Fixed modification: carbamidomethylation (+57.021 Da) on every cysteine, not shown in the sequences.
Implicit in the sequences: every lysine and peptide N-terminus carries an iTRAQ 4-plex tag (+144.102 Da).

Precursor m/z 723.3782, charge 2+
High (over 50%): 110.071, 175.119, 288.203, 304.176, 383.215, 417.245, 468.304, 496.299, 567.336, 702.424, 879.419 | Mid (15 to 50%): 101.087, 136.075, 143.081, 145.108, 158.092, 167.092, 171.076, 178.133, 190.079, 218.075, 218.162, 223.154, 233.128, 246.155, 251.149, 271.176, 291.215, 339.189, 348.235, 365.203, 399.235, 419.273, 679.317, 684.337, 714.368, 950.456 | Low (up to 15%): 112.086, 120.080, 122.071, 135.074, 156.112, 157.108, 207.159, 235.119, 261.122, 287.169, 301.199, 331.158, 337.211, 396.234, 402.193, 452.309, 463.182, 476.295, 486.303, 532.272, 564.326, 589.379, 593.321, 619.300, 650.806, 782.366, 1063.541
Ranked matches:
* THLAPYSDELR (confidence 99%)
Modifications: only the fixed ones
Elemental formula: C61[13C]3H100N17[15N]O20
Theoretical neutral mass: 1444.7432 Da
Precursor error: -1.0 ppm
Protein match: Apolipoprotein A-I (APOA1, P02647)
Position in protein: 185-195
Precursor neutral mass: 1444.742 Da
Residues whose order the peaks leave open: none
Matched peaks: imm(H) = 110.07, imm(R-NH3) = 112.09, imm(Y) = 136.08, tag ion = 145.11, y1-H2O = 157.11, y1-NH3 = 158.09, y1 = 175.12, a1 = 218.16, int. HL-CO = 223.15, int. PY-CO = 233.13, b1 = 246.16, int. HL = 251.15, int. PY = 261.12, y2-NH3 = 271.18, y2 = 288.20, b2-H2O = 365.20, b2 = 383.22, y3-H2O = 399.24, y3 = 417.25, int. PYSD = 463.18, a3 = 468.30, b3 = 496.30, y4 = 532.27, b4 = 567.34, y5 = 619.30, precursor-H2O^2 = 714.37, y6 = 782.37, y7 = 879.42, y8 = 950.46, y9 = 1063.54

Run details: This sample is of Homo sapiens origin. Recorded for this sample: material: brain vessel tissue; groups in itraq mix: control and three intracranial aneurysm subgroups (pooled). Peptides were produced with trypsin as the protease. The instrument was LTQ Orbitrap, and the fragmentation method was HCD.